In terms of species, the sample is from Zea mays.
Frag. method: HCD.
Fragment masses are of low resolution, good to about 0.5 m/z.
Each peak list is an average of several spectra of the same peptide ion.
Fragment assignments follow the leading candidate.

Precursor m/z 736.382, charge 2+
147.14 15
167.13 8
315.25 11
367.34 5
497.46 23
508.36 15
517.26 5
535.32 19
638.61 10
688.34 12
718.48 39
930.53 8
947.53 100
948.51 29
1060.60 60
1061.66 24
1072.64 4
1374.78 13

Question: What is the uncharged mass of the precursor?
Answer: 1470.749 Da = 2 × (m/z − 1.00728).

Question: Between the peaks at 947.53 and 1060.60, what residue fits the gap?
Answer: Measured gap 113.07 versus residue mass 113.08: a match to leucine or isoleucine (L/I).

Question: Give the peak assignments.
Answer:
ion	m/z
y1 +K	147.14
y4 +C(+57.02)DL	535.32
y8	947.53
y9 +L	1060.60
y12 +SNL	1374.78
y12++	688.34
b6	638.61
y4-H2O	517.26
y8-NH3	930.53
b2-H2O	167.13
b5-NH3	508.36
a5	497.46
y8 isotope	948.51
y9 isotope	1061.66

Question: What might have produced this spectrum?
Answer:
1. PSNLLLNANC(+57.02)DLK - 99%

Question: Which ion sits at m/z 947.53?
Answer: m/z: 947.53 | Ion: y8 | Description: the last 8 residues (LNANCDLK), charge 1+

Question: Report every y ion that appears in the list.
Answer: y1, y4, y8, y9 and y12.

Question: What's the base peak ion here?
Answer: For m/z 947.53, the assignment is y8: the last 8 residues (LNANCDLK), charge 1+.

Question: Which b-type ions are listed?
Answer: b6.